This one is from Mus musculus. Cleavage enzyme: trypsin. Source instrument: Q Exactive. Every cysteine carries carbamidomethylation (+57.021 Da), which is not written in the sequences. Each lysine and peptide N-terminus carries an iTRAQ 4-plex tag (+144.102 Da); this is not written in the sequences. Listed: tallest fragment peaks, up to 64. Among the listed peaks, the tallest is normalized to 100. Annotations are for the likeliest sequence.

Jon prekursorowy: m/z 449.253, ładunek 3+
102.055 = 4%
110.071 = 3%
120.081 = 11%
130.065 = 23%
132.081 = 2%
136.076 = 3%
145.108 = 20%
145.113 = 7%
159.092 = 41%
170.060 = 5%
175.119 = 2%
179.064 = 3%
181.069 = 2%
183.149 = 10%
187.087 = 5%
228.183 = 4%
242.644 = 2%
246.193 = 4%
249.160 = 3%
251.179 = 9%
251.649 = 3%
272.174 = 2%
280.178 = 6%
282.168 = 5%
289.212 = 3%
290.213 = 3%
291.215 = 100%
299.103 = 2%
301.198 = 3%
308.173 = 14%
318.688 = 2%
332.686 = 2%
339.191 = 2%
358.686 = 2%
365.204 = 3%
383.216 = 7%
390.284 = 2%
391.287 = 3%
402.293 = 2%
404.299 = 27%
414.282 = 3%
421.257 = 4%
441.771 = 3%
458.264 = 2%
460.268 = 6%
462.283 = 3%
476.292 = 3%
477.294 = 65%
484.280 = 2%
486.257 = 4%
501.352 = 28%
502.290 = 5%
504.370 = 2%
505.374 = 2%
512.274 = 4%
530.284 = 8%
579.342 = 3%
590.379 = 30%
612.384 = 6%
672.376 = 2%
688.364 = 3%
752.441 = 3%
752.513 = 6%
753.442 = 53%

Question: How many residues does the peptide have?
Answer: Number of residues: 8.

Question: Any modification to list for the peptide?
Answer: No reportable modification.

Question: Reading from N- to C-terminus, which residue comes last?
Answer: Lysine, i.e. K.

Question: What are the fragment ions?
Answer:
y1: 291.22
y2: 404.30
y3: 501.35
y3²⁺: 251.18
b1: 282.17
b2: 383.22
b3: 530.28
b4²⁺: 358.69
y4-H2O: 612.38
b2-H2O: 365.20
b3-H2O: 512.27
a3: 502.29
immonium E: 102.06
immonium H: 110.07
immonium F: 120.08
immonium W: 159.09
whole tag: 145.11

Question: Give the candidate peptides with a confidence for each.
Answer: HTFWEPIK
Confidence in the match: very strong